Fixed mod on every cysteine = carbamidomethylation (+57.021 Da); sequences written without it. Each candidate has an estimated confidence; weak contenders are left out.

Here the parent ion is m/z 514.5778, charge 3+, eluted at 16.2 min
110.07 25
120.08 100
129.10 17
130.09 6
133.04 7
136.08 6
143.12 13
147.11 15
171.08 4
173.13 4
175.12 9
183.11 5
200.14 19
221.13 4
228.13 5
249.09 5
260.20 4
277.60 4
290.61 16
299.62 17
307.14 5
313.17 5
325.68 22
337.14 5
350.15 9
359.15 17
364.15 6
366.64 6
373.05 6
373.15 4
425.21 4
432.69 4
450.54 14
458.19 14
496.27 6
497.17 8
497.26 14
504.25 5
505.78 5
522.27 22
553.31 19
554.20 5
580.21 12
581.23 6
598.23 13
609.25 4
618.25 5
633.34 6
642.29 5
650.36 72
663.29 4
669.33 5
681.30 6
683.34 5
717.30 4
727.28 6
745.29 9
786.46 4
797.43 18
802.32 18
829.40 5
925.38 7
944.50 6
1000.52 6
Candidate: PM[Oxidation]DHTFFPSYRK (confidence 65%) / P[Oxidation]MDHTFFPSYRK (confidence 30%) / PMDH[Oxidation]TFFPSYRK (confidence 5%)
Positional isomers that this scan does not fully resolve.
Neutral mass: 1540.712 Da
Explained peaks, assuming the first:
mz,ion
110.07,imm. H
120.08,imm. F
129.10,y1-H2O
130.09,y1-NH3
136.08,imm. Y
147.11,y1
249.09,b4++
290.61,b5-H2O++
299.62,b5++
325.68,y5++
364.15,b6-H2O++
373.15,b6++
504.25,internal-PSYR
553.31,y4
598.23,b5
633.34,y5-NH3
650.36,y5
681.30,b6-CH4SO
717.30,a6
727.28,b6-H2O
745.29,b6
797.43,y6
944.50,y7

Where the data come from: The peptides result from digestion with trypsin. The instrument was Orbitrap Exploris 480.